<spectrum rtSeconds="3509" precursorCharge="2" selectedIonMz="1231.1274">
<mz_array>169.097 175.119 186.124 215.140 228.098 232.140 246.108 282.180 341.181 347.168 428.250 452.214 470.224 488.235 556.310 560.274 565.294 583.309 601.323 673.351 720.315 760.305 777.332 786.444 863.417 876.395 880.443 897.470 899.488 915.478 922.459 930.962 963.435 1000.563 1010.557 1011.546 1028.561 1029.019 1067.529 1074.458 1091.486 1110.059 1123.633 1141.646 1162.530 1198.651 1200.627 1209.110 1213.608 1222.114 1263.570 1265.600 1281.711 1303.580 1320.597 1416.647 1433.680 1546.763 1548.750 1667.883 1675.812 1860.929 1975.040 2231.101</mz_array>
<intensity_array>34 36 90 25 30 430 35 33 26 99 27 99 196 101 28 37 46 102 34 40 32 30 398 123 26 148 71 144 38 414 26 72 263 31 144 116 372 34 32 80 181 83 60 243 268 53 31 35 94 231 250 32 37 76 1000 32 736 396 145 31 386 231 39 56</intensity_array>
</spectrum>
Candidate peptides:
1. ELSGTIK[Carbamidomethyl]EILGTAQSVGC[Carbamidomethyl]NVDGR	90%
Formula: C101H173N31O38S | Theoretical neutral mass: 2460.2279 Da | Explained intensity: 89% | Protein match: Large ribosomal subunit protein uL11 (RPL12, P30050) | Protein positions: 124-146 | Residues whose order the peaks leave open: E1-L2, S3-T5, N19-V20
Peaks accounted for: 1320.597 [y(13)], 1433.680 [y(14)], 232.140 [y(2)], 915.478 [b(8)], 777.332 [y(7)], 1546.763 [y(15)], 1675.812 [y(16)], 1028.561 [b(9)], 1162.530 [y(11)], 963.435 [y(9)], 1263.570 [y(12)], 1141.646 [b(10)], 1222.114 [parent-H2O++], 1860.929 [y(17)], 470.224 [b(5)-H2O], 1091.486 [y(10)], 876.395 [y(8)], 897.470 [b(8)-H2O], 1010.557 [b(9)-H2O], 786.444 [b(7)], 1011.546 [b(9)-NH3], 583.309 [b(6)-H2O], 488.235 [b(5)], 347.168 [y(3)], 1110.059 [y(21)++], 1074.458 [y(10)-NH3], 1303.580 [y(13)-NH3], 930.962 [y(17)++], 1123.633 [b(10)-H2O], 1198.651 [b(11)], 1281.711 [b(12)-H2O], 560.274 [y(5)], 175.119 [y(1)], 246.108 [int. SGT], 1029.019 [y(19)-H2O++], 601.323 [b(6)], 1416.647 [y(14)-NH3], 720.315 [y(6)], 1000.563 [a(9)], 1667.883 [b(16)-NH3], 228.098 [int. SGT-H2O], 760.305 [y(7)-NH3], 428.250 [int. IK[Carbamidomethyl]E], 922.459 [y(17)-NH3++], 215.140 [a(2)]

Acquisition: Species: Homo sapiens. The sample: strain: HEK293T; material: cells; treatment: paclitaxel (mitotic arrest); time: mitosis; medium: DMEM with 10% fetal bovine serum; extract: anti-FLAG immunoprecipitation, in-gel digest. Protease: trypsin. Acquired on Q Exactive HF with HCD.